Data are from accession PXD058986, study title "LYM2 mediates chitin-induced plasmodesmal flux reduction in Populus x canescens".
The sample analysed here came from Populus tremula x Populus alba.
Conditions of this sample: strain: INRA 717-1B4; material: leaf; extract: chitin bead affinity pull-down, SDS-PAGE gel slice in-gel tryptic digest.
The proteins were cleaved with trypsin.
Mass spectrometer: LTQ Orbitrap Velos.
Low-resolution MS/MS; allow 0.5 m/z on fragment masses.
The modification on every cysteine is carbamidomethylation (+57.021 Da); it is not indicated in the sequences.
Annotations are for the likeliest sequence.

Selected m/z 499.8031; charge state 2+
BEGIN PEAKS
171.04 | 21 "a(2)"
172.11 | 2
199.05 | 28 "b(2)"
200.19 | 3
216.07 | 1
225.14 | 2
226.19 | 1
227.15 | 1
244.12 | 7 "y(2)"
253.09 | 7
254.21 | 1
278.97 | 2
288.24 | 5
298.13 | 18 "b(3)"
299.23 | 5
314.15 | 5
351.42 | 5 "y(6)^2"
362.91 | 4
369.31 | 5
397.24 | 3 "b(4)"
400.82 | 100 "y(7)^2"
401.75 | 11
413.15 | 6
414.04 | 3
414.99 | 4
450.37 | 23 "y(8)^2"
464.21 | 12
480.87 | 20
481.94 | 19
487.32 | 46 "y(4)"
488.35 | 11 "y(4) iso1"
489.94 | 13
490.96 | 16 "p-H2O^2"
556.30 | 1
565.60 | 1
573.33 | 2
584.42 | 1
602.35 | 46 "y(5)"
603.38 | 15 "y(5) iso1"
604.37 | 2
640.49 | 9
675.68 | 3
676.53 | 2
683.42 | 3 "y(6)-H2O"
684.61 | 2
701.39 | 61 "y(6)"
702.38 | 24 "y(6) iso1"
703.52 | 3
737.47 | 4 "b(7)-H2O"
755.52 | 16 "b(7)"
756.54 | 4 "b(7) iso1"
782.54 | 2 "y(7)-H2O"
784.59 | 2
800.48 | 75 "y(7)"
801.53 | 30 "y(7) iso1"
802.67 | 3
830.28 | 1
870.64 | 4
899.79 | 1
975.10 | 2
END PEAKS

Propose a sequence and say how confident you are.
VVVVDSRPK (99%)

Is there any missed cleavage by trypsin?
It has none.

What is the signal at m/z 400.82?
The ion y(7)^2 accounts for m/z 400.82: the last 7 residues (VVDSRPK), charge 2+.

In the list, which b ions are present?
b2, b3, b4 and b7.